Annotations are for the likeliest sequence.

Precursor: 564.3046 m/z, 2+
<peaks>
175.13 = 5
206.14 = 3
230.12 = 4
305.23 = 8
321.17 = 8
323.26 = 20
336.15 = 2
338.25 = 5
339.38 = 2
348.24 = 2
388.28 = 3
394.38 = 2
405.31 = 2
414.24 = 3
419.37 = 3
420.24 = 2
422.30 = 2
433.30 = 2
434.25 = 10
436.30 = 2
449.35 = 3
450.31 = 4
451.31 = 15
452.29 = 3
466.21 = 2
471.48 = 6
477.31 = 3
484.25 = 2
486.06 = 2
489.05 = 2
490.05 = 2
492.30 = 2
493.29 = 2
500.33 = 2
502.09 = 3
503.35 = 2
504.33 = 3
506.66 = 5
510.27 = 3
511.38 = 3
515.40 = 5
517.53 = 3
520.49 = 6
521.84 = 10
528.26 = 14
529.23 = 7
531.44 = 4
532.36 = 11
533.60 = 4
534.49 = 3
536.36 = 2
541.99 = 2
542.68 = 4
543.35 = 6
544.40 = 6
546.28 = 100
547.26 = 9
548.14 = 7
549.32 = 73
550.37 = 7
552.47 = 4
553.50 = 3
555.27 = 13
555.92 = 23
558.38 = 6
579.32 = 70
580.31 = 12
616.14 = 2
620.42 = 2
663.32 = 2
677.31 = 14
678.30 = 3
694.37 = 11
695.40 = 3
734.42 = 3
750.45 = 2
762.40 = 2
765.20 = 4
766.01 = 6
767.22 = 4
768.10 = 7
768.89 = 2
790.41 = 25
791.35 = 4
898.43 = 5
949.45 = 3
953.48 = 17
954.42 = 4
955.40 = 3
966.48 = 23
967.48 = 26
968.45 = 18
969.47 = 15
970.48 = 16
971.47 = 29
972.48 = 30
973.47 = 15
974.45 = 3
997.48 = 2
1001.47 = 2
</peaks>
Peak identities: {"175.13": "y1+ +R", "338.25": "y2+ +Y", "451.31": "y3+ +I", "579.32": "y5+ +AG", "694.37": "y6+ +D", "434.25": "b1+ +[+304.2071]-E", "549.32": "b2+ +D", "620.42": "b3+ +A", "677.31": "b4+ +G", "790.41": "b5+ +I", "953.48": "b6+ +Y", "321.17": "y2-NH3+", "433.30": "y3-H2O+", "555.27": "precursor-H2O++", "452.29": "y3+ 13C", "550.37": "b2+ 13C", "580.31": "y5+ 13C", "678.30": "b4+ 13C", "695.40": "y6+ 13C", "791.35": "b5+ 13C", "954.42": "b6+ 13C"}
Match: [+304.2071]-EDAGIYR (prob. 98%)
Calculated monoisotopic mass: 1126.5943 Da
Error: +0.3 ppm
Cleavages seen: 6 of 6
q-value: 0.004
Organism: Rattus norvegicus
Termini: one end was not made by the enzyme

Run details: This sample is of Rattus norvegicus origin. The sample: strain: Sprague Dawley; material: supraoptic nucleus (neuronal cell bodies); group: treatments mixed within TMT plex: control and 48 h water deprivation; fraction: 12. The peptides result from digestion with trypsin. The measurements used Orbitrap Fusion Lumos as the mass spectrometer and CID for fragmentation. MS2 resolution: low (0.5 m/z tolerance).